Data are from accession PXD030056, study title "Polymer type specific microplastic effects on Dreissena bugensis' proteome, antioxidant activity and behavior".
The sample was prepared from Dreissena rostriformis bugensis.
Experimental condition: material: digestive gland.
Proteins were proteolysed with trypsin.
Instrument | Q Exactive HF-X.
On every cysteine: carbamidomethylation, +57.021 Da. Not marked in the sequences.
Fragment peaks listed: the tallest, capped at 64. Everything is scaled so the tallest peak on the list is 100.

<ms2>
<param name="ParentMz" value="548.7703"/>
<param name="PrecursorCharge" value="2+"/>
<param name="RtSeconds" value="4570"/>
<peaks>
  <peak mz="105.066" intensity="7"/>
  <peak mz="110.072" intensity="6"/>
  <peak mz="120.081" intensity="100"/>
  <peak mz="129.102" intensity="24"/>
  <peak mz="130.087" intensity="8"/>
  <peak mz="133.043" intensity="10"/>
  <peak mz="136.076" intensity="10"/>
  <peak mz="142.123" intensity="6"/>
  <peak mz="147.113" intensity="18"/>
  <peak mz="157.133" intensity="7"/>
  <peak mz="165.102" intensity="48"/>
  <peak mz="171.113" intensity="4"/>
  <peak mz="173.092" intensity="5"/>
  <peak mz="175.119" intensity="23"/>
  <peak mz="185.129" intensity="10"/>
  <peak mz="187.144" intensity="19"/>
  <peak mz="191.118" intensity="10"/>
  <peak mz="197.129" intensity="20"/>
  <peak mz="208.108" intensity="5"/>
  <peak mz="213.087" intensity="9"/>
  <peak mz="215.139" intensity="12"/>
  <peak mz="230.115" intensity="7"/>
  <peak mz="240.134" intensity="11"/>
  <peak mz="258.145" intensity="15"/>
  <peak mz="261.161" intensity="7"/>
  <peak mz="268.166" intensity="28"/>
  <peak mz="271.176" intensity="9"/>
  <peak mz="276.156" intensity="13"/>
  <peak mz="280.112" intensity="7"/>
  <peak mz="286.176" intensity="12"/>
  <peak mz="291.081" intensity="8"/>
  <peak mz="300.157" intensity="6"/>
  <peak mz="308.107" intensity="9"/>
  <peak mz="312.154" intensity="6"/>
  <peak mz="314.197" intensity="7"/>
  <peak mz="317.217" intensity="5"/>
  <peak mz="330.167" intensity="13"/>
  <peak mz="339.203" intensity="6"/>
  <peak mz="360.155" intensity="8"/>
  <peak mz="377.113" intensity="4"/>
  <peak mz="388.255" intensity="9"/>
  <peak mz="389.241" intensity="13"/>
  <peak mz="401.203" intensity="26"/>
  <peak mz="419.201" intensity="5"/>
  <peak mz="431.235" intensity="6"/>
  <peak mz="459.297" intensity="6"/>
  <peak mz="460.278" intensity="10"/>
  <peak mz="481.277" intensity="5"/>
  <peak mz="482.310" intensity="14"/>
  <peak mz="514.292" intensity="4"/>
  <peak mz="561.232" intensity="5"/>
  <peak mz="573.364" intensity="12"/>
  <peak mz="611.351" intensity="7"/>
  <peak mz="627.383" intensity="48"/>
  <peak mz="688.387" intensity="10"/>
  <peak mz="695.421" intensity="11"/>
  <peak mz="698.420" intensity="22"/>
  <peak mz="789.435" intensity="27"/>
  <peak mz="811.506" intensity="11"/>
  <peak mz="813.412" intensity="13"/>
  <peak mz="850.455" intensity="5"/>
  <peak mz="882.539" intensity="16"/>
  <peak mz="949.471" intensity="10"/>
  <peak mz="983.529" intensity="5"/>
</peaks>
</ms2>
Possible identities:
#1 FCTDLAIEK | 99%
PTMs: only the fixed ones; Monoisotopic mass: 1095.5270 Da; Precursor mass error: -0.9 ppm; Cleavages seen: 8 of 8; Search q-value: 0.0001; Protein: Malate dehydrogenase (DPMN_194570, A0A9D3Y5U9); Protein positions: 96-104; Precursor neutral mass: 1095.526 Da; Residues the ladder does not order: none
Fragment ions:
* 120.081 = imm F
* 129.102 = y1-H2O
* 130.087 = y1-NH3
* 133.043 = imm C(cam)
* 147.113 = y1
* 258.145 = y2-H2O
* 276.156 = y2
* 280.112 = a2
* 300.157 = int DLA
* 308.107 = b2
* 312.154 = int TDL-H2O
* 330.167 = int TDL
* 377.113 = int CTD
* 389.241 = y3
* 401.203 = int TDLA
* 460.278 = y4
* 573.364 = y5
* 688.387 = y6
* 789.435 = y7
* 949.471 = y8